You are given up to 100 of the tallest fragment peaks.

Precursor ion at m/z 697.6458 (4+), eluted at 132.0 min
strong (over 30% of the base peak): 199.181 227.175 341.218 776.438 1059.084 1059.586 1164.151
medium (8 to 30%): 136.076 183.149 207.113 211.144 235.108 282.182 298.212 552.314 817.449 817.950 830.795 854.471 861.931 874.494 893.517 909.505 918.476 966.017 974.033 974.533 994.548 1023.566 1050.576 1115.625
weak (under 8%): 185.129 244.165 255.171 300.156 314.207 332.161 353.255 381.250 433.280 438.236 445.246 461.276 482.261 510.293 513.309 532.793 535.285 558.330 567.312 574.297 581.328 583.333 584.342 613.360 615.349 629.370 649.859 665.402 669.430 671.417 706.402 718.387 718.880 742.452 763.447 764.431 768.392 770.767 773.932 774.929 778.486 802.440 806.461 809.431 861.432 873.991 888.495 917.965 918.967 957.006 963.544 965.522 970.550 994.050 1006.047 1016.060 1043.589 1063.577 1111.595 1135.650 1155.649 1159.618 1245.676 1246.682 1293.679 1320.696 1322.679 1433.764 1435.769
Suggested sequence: LIAYPIAVEALSLIYNKDLLPNPPK plus a sodium ion in place of a proton (+21.982 Da), site not determined (0.90)
Species: Escherichia coli | Observed mass: 2786.554 Da
Peak annotations:
136.08: imm(Y)
183.15: int. PI-28
185.13: int. IA
199.18: a2
207.11: int. AY-28
211.14: int. PI
227.18: b2
235.11: int. AY
244.17: y2
282.18: int. PIA
298.21: b3
300.16: int. AVE
314.21: int. LSL
332.16: int. AYP
341.22: y3
381.25: int. PIAV
433.28: a4
438.24: y4-17
445.25: int. IAYP
461.28: b4
510.29: int. PIAVE
535.29: y5-17
552.31: y5
558.33: b5
581.33: int. PIAVEA
665.40: y6
671.42: b6
742.45: b7
773.93: y13(2+)
776.44: y21(3+)
778.49: y7
817.45: y14(2+)
817.95: y14(2+) 13C
830.80: y22(3+)
854.47: y23(3+)
873.99: y15(2+)
874.49: y15(2+) 13C
909.51: y16(2+)
965.52: y17-17(2+)
970.55: b9
974.03: y17(2+)
974.53: y17(2+) 13C
1023.57: y18(2+)
1043.59: y9
1050.58: y19-17(2+)
1059.08: y19(2+)
1059.59: y19(2+) 13C
1115.63: y20(2+)
1155.65: y21-17(2+)
1164.15: y21(2+)
1245.68: y22(2+)
1320.70: y11
1433.76: y12

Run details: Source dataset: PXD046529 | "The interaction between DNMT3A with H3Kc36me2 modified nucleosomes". Sample species: Homo sapiens. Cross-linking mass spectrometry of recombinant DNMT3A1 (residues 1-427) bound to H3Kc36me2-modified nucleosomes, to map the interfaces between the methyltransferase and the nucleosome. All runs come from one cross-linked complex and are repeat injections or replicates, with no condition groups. Sample details: material: recombinant DNMT3A1 (1-427) in complex with H3Kc36me2 nucleosomes; treatment: EDC/sulfo-NHS cross-linking; extract: gel bands above DNMT3A1 1-427, tryptic digest. The peptides come from proteins digested with trypsin. Note that the instrument was Orbitrap Fusion Lumos.